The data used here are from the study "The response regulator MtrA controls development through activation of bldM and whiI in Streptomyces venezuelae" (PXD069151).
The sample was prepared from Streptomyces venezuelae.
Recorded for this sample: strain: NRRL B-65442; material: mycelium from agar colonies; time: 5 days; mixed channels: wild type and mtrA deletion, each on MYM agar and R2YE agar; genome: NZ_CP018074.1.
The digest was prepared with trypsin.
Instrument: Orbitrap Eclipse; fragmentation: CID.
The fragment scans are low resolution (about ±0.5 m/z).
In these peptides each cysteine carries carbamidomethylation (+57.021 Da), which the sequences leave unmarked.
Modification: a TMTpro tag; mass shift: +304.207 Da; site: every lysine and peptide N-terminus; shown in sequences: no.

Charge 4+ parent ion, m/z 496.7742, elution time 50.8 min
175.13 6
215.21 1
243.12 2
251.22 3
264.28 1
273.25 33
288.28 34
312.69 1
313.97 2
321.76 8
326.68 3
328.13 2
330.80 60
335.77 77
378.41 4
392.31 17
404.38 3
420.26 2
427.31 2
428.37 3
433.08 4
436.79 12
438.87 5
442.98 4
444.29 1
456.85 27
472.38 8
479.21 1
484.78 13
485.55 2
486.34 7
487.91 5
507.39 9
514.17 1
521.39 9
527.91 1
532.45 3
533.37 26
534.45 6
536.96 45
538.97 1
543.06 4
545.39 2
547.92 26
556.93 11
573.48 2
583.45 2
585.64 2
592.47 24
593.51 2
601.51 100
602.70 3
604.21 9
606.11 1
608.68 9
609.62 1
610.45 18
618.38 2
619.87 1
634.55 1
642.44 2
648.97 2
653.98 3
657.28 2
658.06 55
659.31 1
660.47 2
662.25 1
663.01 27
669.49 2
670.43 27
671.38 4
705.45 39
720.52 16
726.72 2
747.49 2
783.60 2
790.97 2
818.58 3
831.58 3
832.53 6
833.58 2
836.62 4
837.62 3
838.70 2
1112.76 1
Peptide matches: {"VEHIETVPDDTLRR": "99%"}
Mods: only the fixed ones; Monoisotopic mass: 1983.0710 Da; Backbone bonds with an ion: 10 of 13; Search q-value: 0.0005; Measured neutral mass: 1983.068 Da; Order taken from the database: P8-D9, T11-R13
Assignments:
m/z 601.51: y10 2+
m/z 335.77: b3 2+
m/z 330.80: y5 2+
m/z 658.06: y11 2+
m/z 536.96: y9 2+
m/z 273.25: y4 2+
m/z 670.43: b3
m/z 456.85: b5 2+
m/z 663.01: b9 2+
m/z 533.37: b2
m/z 547.92: b7-H2O 2+
m/z 592.47: y10-H2O 2+
m/z 392.31: b4 2+
m/z 720.52: b10 2+
m/z 484.78: y12 3+
m/z 436.79: y7 2+
m/z 556.93: b7 2+
m/z 507.39: b6 2+
m/z 604.21: b13 3+
m/z 486.34: y8 2+
m/z 175.13: y1
m/z 534.45: b2 isotope
m/z 671.38: b3 isotope
m/z 653.98: b9-H2O 2+
m/z 818.58: b12-H2O 2+
m/z 404.38: b1
m/z 427.31: y3-NH3
m/z 545.39: y4